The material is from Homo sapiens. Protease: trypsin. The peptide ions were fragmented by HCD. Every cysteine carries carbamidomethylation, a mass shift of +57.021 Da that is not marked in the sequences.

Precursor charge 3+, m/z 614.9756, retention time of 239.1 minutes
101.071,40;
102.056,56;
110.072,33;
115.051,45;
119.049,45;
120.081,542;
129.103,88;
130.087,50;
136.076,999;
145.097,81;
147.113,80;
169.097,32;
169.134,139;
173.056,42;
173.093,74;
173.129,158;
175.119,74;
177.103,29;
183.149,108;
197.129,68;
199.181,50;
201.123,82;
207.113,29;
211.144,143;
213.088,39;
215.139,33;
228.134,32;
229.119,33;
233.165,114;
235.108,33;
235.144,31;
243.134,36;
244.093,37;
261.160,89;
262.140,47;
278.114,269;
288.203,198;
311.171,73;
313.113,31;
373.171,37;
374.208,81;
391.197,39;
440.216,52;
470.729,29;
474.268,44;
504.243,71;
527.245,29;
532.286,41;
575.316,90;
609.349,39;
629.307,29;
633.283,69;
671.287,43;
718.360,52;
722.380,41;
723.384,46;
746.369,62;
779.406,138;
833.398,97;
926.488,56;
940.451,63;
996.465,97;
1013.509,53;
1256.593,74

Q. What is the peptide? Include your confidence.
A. {"[Carbamyl]-AYLPVNESFGFTADLR": "very strong, 99%"}

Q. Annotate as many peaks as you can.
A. Y immonium (136.076), F immonium (120.081), b2 (278.114), y2 (288.203), LP internal (211.144), PV-CO internal (169.134), y7 (779.406), LP-CO internal (183.149), y5 (575.316), DL-CO internal (201.123), TA-CO internal (145.097), YLP internal (374.208), y1 (175.119), y11 (1256.593), TA internal (173.093), PVN internal (311.171), PV internal (197.129), E immonium (102.056), y9 (1013.509), PVNE internal (440.216), b1 (115.051), y4 (474.268), y6 (722.380), b3 (391.197), NE internal (244.093), DL internal (229.119), SF internal (235.108), PVNES internal (527.245), SF-CO internal (207.113)